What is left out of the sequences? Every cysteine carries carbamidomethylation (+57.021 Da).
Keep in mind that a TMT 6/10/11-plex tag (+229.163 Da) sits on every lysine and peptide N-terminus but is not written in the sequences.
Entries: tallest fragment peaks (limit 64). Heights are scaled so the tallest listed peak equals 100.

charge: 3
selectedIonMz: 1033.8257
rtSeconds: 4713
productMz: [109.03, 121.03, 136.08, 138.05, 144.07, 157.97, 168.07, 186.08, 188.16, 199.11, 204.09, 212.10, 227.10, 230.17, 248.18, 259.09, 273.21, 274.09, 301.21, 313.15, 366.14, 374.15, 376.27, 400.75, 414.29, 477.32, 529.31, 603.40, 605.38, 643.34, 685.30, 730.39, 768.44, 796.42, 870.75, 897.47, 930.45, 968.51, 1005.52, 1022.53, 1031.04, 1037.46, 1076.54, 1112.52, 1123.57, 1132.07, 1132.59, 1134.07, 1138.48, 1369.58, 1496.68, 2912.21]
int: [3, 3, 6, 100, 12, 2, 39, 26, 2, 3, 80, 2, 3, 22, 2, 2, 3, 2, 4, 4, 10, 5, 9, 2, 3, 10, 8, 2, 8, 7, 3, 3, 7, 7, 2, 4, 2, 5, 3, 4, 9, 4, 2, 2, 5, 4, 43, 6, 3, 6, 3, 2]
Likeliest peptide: ALDNSSLYAEYQTK, glycosylated (about 1038 Da of glycan, composition uncertain)
Estimated confidence: fairly high
Labelled peaks: {"136.08": "imm(Y)", "138.05": "ox HexNAc fragment", "144.07": "ox HexNAc fragment", "168.07": "ox HexNAc-2H2O", "186.08": "ox HexNAc-H2O", "204.09": "ox HexNAc", "230.17": "tag ion", "273.21": "a1", "301.21": "b1", "366.14": "ox HexHexNAc", "376.27": "y1", "414.29": "b2", "477.32": "y2", "529.31": "b3", "605.38": "y3", "730.39": "b5", "768.44": "y4", "968.51": "y6", "1031.04": "Y0(2+)", "1076.54": "b8-NH3", "1132.59": "Y1(2+)"}

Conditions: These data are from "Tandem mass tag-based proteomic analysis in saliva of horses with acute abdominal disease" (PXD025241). Taxon: Equus caballus. Experimental condition: material: saliva; mixed conditions: acute abdominal disease and healthy horses with pooled internal standard. Proteins were proteolysed with trypsin. The mass spectrometer was Q Exactive Plus.